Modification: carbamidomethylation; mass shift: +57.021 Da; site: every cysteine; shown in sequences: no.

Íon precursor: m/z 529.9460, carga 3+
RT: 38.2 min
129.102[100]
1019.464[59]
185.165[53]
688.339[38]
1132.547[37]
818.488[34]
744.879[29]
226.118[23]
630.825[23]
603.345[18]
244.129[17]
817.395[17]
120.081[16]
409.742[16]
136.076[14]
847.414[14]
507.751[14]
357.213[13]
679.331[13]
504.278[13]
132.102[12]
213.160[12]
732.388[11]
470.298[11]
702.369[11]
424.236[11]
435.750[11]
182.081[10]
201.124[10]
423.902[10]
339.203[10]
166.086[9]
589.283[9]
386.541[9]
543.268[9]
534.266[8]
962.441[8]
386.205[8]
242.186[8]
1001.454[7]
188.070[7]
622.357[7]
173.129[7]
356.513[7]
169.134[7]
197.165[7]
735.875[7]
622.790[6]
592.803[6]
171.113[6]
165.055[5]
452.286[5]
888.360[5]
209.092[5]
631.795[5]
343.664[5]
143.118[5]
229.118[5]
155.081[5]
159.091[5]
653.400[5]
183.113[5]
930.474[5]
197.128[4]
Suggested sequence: VLDKLGDDEVRTDL
Probability: 0.99
Error: +0.6 ppm
Matched intensity: 48%
Backbone bonds with an ion: 11 of 13
Protein match: Caprin-1 (CAPRIN1, Q14444)
Ions assigned:
129.102[100] = ?
1019.464[59] = y9
185.165[53] = a2
688.339[38] = y12++
1132.547[37] = y10
818.488[34] = ?
744.879[29] = y13++
226.118[23] = ?
630.825[23] = y11++
603.345[18] = y5
244.129[17] = y4-NH3++
817.395[17] = ?
120.081[16] = ?
409.742[16] = ?
136.076[14] = ?
847.414[14] = y7
507.751[14] = ?
357.213[13] = int. LDK
679.331[13] = y12-H2O++
504.278[13] = y4
132.102[12] = y1
213.160[12] = b2
732.388[11] = y6
470.298[11] = int. LDKL
702.369[11] = ?
424.236[11] = ?
435.750[11] = ?
182.081[10] = ?
201.124[10] = ?
423.902[10] = ?
339.203[10] = ?
166.086[9] = ?
589.283[9] = ?
386.541[9] = ?
543.268[9] = ?
534.266[8] = b10-NH3++
962.441[8] = y8
386.205[8] = ?
242.186[8] = int. KL
1001.454[7] = y9-H2O
188.070[7] = ?
622.357[7] = ?
173.129[7] = ?
356.513[7] = ?
169.134[7] = ?
197.165[7] = ?
735.875[7] = y13-H2O++
622.790[6] = ?
592.803[6] = ?
171.113[6] = int. LG
165.055[5] = ?
452.286[5] = ?
888.360[5] = ?
209.092[5] = ?
631.795[5] = ?
343.664[5] = ?
143.118[5] = int. LG-CO
229.118[5] = y2-H2O
155.081[5] = ?
159.091[5] = ?
653.400[5] = ?
183.113[5] = ?
930.474[5] = ?
197.128[4] = ?

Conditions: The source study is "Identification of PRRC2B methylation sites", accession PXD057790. The sample was obtained from Homo sapiens. Conditions of this sample: strain: HEK 293T; extract: chymotrypsin digest. Cleaved with chymotrypsin. Fragment spectra were generated by HCD and measured on Q Exactive.